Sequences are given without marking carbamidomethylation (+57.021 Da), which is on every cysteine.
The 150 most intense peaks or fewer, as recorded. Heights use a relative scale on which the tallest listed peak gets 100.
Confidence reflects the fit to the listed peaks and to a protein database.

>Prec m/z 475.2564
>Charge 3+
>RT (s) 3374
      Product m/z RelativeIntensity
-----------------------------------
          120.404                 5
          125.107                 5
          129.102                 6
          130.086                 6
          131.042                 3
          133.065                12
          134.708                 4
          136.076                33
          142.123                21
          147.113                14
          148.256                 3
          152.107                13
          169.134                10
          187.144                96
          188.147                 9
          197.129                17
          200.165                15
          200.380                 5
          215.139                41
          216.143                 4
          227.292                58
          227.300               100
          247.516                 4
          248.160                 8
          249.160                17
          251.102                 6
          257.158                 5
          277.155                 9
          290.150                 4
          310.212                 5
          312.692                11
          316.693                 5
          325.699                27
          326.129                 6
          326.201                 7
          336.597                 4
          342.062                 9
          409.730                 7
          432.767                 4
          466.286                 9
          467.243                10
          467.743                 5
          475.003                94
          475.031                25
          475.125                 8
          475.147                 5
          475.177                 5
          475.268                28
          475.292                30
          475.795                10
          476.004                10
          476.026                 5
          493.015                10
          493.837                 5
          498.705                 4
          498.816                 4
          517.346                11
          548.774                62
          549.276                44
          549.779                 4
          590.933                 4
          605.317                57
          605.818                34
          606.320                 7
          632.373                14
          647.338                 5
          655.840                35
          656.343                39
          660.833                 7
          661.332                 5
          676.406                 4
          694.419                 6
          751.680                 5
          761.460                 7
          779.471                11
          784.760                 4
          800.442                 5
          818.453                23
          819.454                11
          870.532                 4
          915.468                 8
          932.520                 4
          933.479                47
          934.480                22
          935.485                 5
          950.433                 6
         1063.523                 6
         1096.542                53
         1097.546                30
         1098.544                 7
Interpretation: LTIYDWDRLTK, probability 99%
Calculated monoisotopic mass: 1422.7507 Da
Matched intensity: 55%
From protein: Myoferlin (MYOF, Q9NZM1)
Residues: 440-450
Species: Homo sapiens
Stretches of unproven order: none
Fragment annotation:
129.102	y_1-H2O
130.086	y_1-NH3
136.076	Y immonium
147.113	y_1
187.144	a_2
188.147	a_2+i
197.129	b_2-H2O
215.139	b_2
216.143	b_2+i
248.160	y_2
249.160	internal IY-CO
277.155	internal IY
310.212	b_3-H2O
316.693	y_5^2
409.730	y_6^2
467.243	y_7^2
467.743	y_7^2+i
517.346	y_4
548.774	y_8^2
549.276	y_8^2+i
549.779	y_8^2+2i
605.317	y_9^2
605.818	y_9^2+i
606.320	y_9^2+2i
632.373	y_5
655.840	y_10^2
656.343	y_10^2+i
800.442	y_6-H2O
818.453	y_6
819.454	y_6+i
915.468	y_7-H2O
933.479	y_7
934.480	y_7+i
935.485	y_7+2i
1063.523	b_8
1096.542	y_8
1097.546	y_8+i
1098.544	y_8+2i

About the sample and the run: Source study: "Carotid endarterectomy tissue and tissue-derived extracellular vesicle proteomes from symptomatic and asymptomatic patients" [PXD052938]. The sample derives from Homo sapiens. The proteins underwent trypsin digestion. MS instrument: Orbitrap Exploris 480 | fragmentation: HCD.